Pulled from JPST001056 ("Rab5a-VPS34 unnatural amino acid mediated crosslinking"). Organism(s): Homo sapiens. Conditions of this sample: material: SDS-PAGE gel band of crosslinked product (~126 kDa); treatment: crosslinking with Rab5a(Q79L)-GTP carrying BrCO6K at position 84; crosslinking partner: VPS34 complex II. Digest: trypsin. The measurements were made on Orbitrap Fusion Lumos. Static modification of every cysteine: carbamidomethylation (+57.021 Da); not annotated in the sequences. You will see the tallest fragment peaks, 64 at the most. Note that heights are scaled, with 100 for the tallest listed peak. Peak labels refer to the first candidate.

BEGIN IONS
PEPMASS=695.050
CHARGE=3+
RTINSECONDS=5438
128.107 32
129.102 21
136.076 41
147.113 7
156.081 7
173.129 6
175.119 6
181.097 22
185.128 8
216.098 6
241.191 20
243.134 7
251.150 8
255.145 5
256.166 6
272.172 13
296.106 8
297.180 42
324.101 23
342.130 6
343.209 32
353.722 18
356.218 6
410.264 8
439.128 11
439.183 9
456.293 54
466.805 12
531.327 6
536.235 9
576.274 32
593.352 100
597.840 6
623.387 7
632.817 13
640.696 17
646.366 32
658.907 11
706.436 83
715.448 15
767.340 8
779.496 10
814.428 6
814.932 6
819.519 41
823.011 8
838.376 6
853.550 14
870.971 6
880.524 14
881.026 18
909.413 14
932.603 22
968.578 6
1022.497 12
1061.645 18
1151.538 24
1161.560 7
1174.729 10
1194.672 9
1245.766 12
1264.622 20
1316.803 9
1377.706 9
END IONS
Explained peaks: 175.119 -> y1, 272.172 -> y2, 343.209 -> y3, 456.293 -> y4, 593.352 -> y5, 297.180 -> y5^2, 706.436 -> y6, 353.722 -> y6^2, 819.519 -> y7, 410.264 -> y7^2, 932.603 -> y8, 466.805 -> y8^2, 1061.645 -> y9, 531.327 -> y9^2, 1174.729 -> y10, 1245.766 -> y11, 623.387 -> y11^2, 1316.803 -> y12, 658.907 -> y12^2, 715.448 -> y13^2, 779.496 -> y14^2, 823.011 -> y15^2, 880.524 -> y16^2, 640.696 -> y17^3, 324.101 -> b2, 439.128 -> b3, 767.340 -> b6, 838.376 -> b7, 909.413 -> b8, 1022.497 -> b9, 1151.538 -> b10, 576.274 -> b10^2, 1264.622 -> b11, 632.817 -> b11^2, 1377.706 -> b12, 814.428 -> b14^2, 870.971 -> b15^2, 255.145 -> y2-NH3, 296.106 -> a2, 185.128 -> int. LA, 243.134 -> int. LE, 251.150 -> int. LH, 256.166 -> int. LAA, 356.218 -> int. LEL, 136.076 -> immonium Y, 814.932 -> b14^2 13C, 881.026 -> y16^2 13C
Best match: YCDSKLAALELILHLAPR (confidence 99%)
Mods: only the fixed ones; Calculated monoisotopic mass: 2082.1296 Da; Intensity explained: 80%; Bond coverage: 17 of 17; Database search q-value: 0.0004; Protein: Phosphoinositide 3-kinase regulatory subunit 4 (PIK3R4, Q99570); Position in protein: 391-408; Organism: Homo sapiens; Neutral mass: 2082.128 Da